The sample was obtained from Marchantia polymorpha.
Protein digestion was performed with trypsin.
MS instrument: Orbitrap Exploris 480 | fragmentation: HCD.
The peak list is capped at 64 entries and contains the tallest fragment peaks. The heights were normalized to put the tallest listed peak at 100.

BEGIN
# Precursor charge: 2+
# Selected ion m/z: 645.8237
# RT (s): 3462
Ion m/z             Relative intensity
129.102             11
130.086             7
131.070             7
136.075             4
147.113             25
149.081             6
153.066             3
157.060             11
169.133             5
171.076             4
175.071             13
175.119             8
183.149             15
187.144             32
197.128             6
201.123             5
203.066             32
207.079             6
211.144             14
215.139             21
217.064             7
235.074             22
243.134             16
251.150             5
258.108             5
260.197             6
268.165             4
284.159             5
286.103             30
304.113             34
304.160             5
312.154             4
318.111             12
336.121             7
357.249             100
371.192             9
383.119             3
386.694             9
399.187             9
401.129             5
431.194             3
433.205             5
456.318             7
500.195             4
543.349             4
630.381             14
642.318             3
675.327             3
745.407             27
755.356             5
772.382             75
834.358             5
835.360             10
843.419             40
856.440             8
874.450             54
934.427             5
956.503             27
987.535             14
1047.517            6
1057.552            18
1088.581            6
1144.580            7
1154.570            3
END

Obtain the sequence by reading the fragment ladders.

Precursor at m/z 645.8237 and 2+, hence neutral mass 1289.633 Da.

y ladder from the C-terminus, baseline water + proton = 19.018:
y1 147.113: +128.095 = K
y2 260.197: +113.084 = L/I
y3 357.249: +97.052 = P
y4 456.318: +99.069 = V
y5 543.349: +87.031 = S
y6 630.381: +87.032 = S
y7 745.407: +115.026 = maybe D
y8 874.450: +129.043 = E
y9 987.535: +113.085 = L/I
y10 1088.581: +101.046 = T
The whole peptide (MH+) lies 202.06 above the last y ion, matching tentatively A + M, or D + S, order unknown

Here is the b series, read from the N-terminus and starting from a proton (1.007):
b2 203.066: +202.059 = tentatively A + M, or D + S, order unknown
b3 304.113: +101.047 = T

That gives <gap 202.059>TLE<gap 115.026>SSVPLK; these steps do not settle the rest. L is written for L/I.

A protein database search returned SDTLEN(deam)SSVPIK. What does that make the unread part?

The gap of 202.059 is SD, calculated 202.059.
The gap of 115.026 is N(deam), calculated 115.027.
The peptide's calculated mass is 1289.635 Da.

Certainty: 0.99
Labelled peaks: {"y3": 357.249, "y8": 874.450, "b3": 304.113, "b2": 203.066, "internal TL-CO": 187.144, "b3-H2O": 286.103, "y7": 745.407, "y1": 147.113, "internal TL": 215.139, "internal LE": 243.134, "internal PI-CO": 183.149, "y6": 630.381, "y9": 987.535, "internal PI": 211.144, "a2": 175.071, "y1-H2O": 129.102, "b4-H2O": 399.187, "internal SSVP": 371.192, "y8-H2O": 856.440, "y1-NH3": 130.086, "y4": 456.318, "internal VP": 197.128, "y10": 1088.581, "y2": 260.197, "internal VP-CO": 169.133, "internal SVP": 284.159, "y5": 543.349}